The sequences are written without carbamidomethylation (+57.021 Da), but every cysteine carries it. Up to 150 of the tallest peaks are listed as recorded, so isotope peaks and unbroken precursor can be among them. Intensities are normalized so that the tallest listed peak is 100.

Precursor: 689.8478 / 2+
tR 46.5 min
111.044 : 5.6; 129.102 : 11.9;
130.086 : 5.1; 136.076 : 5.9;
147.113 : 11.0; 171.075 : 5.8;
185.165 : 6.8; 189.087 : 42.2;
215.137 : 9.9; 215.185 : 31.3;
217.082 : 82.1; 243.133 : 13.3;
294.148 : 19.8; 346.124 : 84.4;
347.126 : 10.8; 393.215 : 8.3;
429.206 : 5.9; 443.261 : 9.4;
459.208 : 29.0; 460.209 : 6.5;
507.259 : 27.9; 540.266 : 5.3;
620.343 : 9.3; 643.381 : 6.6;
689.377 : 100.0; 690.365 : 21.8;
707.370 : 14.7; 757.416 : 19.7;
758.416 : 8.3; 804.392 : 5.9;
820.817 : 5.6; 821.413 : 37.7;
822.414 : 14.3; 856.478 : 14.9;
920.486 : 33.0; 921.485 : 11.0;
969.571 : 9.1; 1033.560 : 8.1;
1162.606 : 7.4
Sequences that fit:
1. SEELVNSINVM(ox)K, near certain
Modified residues: oxidation on M11 | Explained intensity: 74% | Source protein: Sporulation-specific protein 22 (SPO22, P40511) | Precursor neutral mass: 1377.681 Da | Stretches of unproven order: S1-E2
Labelled peaks: 346.124 [b3] | 217.082 [b2] | 189.087 [a2] | 821.413 [y7] | 920.486 [y8] | 459.208 [b4] | 507.259 [y4] | 294.148 [y2] | 757.416 [y7-CH4SO] | 707.370 [y6] | 822.414 [y7 isotope] | 243.133 [int. EL] | 129.102 [y1-H2O] | 921.485 [y8 isotope] | 147.113 [y1] | 347.126 [b3 isotope] | 215.137 [int. EL-CO] | 443.261 [y4-CH4SO] | 620.343 [y5] | 969.571 [y9-CH4SO] | 393.215 [y3] | 758.416 [y7-CH4SO isotope] | 1033.560 [y9] | 1162.606 [y10] | 643.381 [y6-CH4SO] | 460.209 [b4 isotope] | 429.206 [int. NSIN] | 804.392 [y7-NH3] | 540.266 [b5-H2O] | 130.086 [y1-NH3]

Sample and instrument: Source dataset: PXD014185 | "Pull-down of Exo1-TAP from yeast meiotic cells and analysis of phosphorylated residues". Taxonomy: Saccharomyces cerevisiae. The sample: strain: VBD2070; material: meiotic cells; genotype: ndt80 deletion, Exo1-TAP, inducible CDC5; treatment: CDC5 induction; time: 8 h 15 min in meiosis (1 h 15 min after CDC5 induction); medium: sporulation medium; extract: Exo1-TAP pull-down, excised gel band. Enzyme used for proteolysis: trypsin. Note that the data were acquired on Q Exactive HF-X with HCD fragmentation.